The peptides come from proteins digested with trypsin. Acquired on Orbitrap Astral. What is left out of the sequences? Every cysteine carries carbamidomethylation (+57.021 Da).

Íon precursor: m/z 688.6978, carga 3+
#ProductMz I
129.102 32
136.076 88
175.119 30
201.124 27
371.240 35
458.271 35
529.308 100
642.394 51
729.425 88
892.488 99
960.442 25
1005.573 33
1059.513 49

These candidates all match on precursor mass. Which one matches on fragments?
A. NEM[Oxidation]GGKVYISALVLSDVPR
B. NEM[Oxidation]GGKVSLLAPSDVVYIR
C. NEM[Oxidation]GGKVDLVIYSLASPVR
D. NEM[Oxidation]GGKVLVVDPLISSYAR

C, peptide NEM[Oxidation]GGKVDLVIYSLASPVR.

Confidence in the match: very high, 99%
Ions assigned:
mz,ion
529.308,y5
892.488,y8
729.425,y7
136.076,imm Y
642.394,y6
1059.513,b10
458.271,y4
371.240,y3
1005.573,y9
175.119,y1
201.124,internal SL
960.442,b9